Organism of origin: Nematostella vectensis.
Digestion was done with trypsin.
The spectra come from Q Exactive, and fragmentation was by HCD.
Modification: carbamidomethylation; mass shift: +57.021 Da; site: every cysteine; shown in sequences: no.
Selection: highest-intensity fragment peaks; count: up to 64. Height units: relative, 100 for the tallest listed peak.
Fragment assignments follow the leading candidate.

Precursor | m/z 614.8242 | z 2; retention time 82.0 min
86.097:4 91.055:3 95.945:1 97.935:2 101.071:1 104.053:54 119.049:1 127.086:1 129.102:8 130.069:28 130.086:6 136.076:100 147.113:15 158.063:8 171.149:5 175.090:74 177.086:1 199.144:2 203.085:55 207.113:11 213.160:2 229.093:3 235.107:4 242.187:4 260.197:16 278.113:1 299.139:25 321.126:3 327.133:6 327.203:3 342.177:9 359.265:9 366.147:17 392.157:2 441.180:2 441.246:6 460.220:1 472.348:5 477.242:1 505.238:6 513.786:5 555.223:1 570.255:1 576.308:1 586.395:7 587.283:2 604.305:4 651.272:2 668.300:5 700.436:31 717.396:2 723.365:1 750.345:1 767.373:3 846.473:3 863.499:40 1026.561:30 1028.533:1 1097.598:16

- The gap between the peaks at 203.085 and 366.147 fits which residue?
  Taking the difference yields 163.062, in agreement with tyrosine (Y), residue mass 163.063.

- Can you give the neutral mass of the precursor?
  The expression (m/z − 1.00728) × 2 evaluates to 1227.634 Da.

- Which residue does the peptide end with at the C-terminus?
  The residue is lysine (K).

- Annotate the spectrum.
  [(86.097, "Imm-L/I"), (104.053, "Imm-M"), (129.102, "y1-H2O"), (130.086, "y1-NH3"), (136.076, "Imm-Y"), (147.113, "y1"), (175.090, "a2"), (203.085, "b2"), (207.113, "int(AY-CO)"), (213.160, "int(LV)"), (229.093, "int(NN)"), (235.107, "int(AY)"), (242.187, "y2-H2O"), (260.197, "y2"), (278.113, "int(YN)"), (299.139, "int(YY-CO)"), (327.133, "int(YY)"), (327.203, "int(NLV)"), (342.177, "int(NNL)"), (359.265, "y3"), (366.147, "b3"), (392.157, "int(YNN)"), (441.180, "int(YYN)"), (441.246, "int(NNLV)"), (472.348, "y4"), (505.238, "int(YNNL)"), (513.786, "y8++"), (555.223, "int(YYNN)"), (586.395, "y5"), (700.436, "y6"), (846.473, "y7-NH3"), (863.499, "y7"), (1026.561, "y8"), (1097.598, "y9")]

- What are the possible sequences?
  MAYYNNLVLK [99%]